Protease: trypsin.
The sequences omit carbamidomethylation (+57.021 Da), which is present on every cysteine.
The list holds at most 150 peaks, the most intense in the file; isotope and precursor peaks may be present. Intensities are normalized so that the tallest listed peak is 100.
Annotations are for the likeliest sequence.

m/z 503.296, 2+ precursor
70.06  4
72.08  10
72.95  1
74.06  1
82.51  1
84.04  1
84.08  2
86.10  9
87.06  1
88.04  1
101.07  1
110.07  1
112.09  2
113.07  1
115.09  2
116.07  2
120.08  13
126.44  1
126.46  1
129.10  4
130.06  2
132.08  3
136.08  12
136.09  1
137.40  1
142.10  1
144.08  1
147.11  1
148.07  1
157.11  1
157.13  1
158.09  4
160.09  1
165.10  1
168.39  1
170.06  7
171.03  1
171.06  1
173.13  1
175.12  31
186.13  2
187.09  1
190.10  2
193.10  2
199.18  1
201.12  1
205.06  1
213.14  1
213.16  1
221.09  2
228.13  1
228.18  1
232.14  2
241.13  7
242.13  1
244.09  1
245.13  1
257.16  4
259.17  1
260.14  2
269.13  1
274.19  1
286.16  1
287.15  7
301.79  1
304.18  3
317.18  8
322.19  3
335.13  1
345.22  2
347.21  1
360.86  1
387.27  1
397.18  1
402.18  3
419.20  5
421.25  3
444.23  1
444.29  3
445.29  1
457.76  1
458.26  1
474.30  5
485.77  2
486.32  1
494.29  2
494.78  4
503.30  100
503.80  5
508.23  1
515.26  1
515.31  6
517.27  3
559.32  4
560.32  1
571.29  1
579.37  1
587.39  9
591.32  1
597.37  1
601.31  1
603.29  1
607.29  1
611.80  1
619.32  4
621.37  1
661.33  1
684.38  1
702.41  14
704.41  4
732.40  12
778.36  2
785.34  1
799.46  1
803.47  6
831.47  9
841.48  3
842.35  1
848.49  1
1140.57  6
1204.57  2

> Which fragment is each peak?
y1 +R	175.12
y2 +V	274.19
y3 +I	387.27
y4 +S	474.30
y5 +L	587.39
y6 +D	702.41
b2 +FR	304.18
b3 +D	419.20
b5 +LS	619.32
b6 +I	732.40
b7 +V	831.47
y1-H2O	157.11
y1-NH3	158.09
y2-NH3	257.16
y7-NH3	841.48
y7-NH3++	421.25
b2-NH3	287.15
b3-NH3	402.18
b4-NH3	515.26
b5-H2O	601.31
a6	704.41
a7	803.47
precursor-H2O++	494.29
precursor-NH3++	494.78
precursor++	503.30
int. LS-CO	173.13
int. LS	201.12
int. IV	213.16
immonium V	72.08
immonium L/I	86.10
immonium D	88.04
immonium R-NH3	112.09
immonium F	120.08
precursor++ M+1	503.80

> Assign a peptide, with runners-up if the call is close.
{"FRDLSIVR": "99%"}

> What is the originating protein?
arginine--tRNA ligase (SMACR_08028, A0A8S8ZRE2), residues 384 to 391.

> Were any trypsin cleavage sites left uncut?
1 missed, following R2.